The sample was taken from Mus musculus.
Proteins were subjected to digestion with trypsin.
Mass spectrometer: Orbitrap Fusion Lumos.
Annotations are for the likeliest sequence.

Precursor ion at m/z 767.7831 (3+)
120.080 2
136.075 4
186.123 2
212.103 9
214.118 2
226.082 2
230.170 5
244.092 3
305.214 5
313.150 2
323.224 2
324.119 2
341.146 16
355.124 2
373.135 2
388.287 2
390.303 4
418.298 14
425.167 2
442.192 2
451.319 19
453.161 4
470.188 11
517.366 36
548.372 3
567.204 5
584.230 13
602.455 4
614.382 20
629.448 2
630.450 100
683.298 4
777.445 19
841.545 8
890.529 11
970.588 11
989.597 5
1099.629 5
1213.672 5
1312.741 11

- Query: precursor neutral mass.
  Subtract 1.00728 from the m/z and multiply the result by 3: 2300.327 Da.

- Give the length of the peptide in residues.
  Residues: 14.

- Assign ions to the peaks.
  Imm-Y = 136.075, int. NV-CO = 186.123, int. PN = 212.103, int. NV = 214.118, int. NE-H2O = 226.082, int. NE = 244.092, cleaved tag = 305.214, int. PNE = 341.146, int. NEE-H2O = 355.124, int. NEE = 373.135, a1 = 390.303, b1 = 418.298, y1 = 451.319, int. PNEE = 470.188, b2 = 517.366, int. PNEEN = 584.230, a3 = 602.455, y2 = 614.382, b3 = 630.450, int. PNEENV = 683.298, y3 = 777.445, b5 = 841.545, y4 = 890.529, b6 = 970.588, y5 = 989.597, b7 = 1099.629, b8 = 1213.672, b9 = 1312.741

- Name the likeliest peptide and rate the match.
  1. [TMTpro]-IVIPNEENVVIYYK[TMTpro] 99%

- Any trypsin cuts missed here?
  Missed cleavages: none.